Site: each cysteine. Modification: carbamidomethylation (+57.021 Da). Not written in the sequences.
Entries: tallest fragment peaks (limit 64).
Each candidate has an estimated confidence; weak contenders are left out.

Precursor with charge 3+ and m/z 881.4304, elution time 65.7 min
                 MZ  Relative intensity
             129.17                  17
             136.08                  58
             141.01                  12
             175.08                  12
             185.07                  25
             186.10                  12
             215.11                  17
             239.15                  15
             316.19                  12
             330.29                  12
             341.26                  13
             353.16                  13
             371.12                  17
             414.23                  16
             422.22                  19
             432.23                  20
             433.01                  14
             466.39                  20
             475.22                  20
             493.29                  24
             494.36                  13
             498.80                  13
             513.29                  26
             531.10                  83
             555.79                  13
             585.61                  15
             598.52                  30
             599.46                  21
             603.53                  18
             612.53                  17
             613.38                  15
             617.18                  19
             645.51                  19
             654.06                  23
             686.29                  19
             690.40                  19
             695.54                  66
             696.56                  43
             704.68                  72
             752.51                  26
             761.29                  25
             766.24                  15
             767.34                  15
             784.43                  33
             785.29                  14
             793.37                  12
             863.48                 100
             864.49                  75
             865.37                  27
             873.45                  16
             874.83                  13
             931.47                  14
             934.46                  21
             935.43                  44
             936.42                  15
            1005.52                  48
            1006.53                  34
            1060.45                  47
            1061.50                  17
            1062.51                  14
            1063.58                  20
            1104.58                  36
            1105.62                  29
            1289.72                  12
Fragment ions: y4 = 422.22; y5 +A = 493.29; y7 +SD = 695.54; y9 +PA = 863.48; y9^2 = 432.23; y10 +A = 934.46; y11 +A = 1005.52; y12 +V = 1104.58; b3 +RAL = 341.26; b8 = 784.43; b9 +M[Oxidation] = 931.47; b9^2 = 466.39; b10 +E = 1060.45; b10^2 = 531.10; b11^2 +Y = 612.53; b8-NH3 = 767.34; a1 = 129.17; Y immonium = 136.08; b8+i = 785.29; y11+i = 1006.53; b10+i = 1061.50; y12+i = 1105.62
Ranking:
1. RALEEGGAM[Oxidation]EYTTIVAAPASDAAGFK: 0.99
PTMs: oxidation on M9 | Monoisotopic mass: 2641.2694 Da | Mass error: -0.0 ppm | Share of listed intensity explained: 46% | Protein's organism: Mycolicibacterium smegmatis | Neutral mass: 2641.269 Da | Order not shown by the fragments: R1-L3, E4-A8, T12-I14, P18-A19, S20-D21, A23-K26

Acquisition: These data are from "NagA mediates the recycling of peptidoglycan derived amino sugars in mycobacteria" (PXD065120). The sample comes from Mycolicibacterium smegmatis. Experimental condition: material: whole cells; medium: Middlebrook 7H9; time: mid-exponential phase (OD600 0.8); genotype: wild type. Peptides were produced with trypsin as the protease. Mass spectrometer used: Orbitrap Fusion. Fragment masses are of low resolution, good to about 0.5 m/z.